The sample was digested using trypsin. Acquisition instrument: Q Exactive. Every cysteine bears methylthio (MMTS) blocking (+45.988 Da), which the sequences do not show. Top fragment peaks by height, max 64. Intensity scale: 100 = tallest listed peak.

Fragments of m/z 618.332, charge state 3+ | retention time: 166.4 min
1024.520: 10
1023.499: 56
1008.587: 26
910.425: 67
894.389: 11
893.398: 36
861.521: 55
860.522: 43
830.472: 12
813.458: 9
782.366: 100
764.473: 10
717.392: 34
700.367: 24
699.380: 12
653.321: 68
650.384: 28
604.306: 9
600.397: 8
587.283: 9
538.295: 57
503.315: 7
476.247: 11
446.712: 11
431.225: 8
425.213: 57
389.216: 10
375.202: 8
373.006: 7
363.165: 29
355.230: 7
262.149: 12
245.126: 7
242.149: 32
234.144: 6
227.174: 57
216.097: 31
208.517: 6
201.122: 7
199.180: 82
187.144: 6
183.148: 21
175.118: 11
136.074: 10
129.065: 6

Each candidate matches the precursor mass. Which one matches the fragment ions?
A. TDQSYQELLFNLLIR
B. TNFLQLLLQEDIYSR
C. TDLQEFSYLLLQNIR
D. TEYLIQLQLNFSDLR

B
Matched b and y ion counts: 1 for A, 14 for B, 1 for C and 1 for D.

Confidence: 0.99
Marked peaks:
ion	m/z
y1	175.12
y2	262.15
y3	425.21
y4	538.30
y5	653.32
y6	782.37
y7	910.43
y8	1023.50
b2	216.10
b3	363.17
b4	476.25
b5	604.31
b6	717.39
b7	830.47
y2-NH3	245.13
y7-NH3	893.40
y7-H2O++	446.71
b5-NH3	587.28
b6-H2O	699.38
b6-NH3	700.37
internal LL-CO	199.18
internal LL	227.17
internal LQ	242.15
internal LQL	355.23
internal NFL	375.20
internal FLQ	389.22
Imm-Y	136.07